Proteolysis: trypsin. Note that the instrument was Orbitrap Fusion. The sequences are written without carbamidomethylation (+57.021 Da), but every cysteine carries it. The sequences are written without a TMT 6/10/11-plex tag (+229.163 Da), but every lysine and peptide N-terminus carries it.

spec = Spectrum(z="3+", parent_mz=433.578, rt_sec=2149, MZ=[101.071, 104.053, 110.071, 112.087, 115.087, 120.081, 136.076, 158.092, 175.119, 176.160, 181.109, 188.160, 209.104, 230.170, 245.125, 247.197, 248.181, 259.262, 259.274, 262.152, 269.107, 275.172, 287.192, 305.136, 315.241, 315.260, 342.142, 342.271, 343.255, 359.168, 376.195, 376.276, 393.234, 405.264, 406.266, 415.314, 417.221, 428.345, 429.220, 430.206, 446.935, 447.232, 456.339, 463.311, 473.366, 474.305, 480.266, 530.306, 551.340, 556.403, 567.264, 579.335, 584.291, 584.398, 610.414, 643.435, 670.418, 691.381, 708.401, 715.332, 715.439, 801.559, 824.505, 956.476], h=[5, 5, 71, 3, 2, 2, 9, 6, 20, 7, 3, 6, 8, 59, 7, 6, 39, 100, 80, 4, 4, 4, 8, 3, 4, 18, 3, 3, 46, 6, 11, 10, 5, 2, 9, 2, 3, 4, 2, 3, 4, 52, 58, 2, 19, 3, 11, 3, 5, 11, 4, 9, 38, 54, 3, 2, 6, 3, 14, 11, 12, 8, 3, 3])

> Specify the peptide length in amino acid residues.
It contains 9 residues.

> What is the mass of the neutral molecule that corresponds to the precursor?
The expression (m/z − 1.00728) × 3 evaluates to 1297.712 Da.

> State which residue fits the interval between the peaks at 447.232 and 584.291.
Gap 137.059: histidine (H), residue mass 137.059.

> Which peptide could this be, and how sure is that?
ILQMHANSR (very strong, 99%)

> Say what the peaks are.
imm(Q) 101.071
imm(M) 104.053
imm(H) 110.071
imm(R-NH3) 112.087
y1-NH3 158.092
y1 175.119
HA-CO internal 181.109
HA internal 209.104
intact tag 230.170
y2-NH3 245.125
y2 262.152
MH internal 269.107
a1 315.260
b1 343.255
y3-NH3 359.168
y3 376.195
a2 428.345
y4-H2O 429.220
y4-NH3 430.206
y4 447.232
b2 456.339
a3 556.403
y5-NH3 567.264
y5 584.291
b3 584.398
y6 715.332
b4 715.439
y8 956.476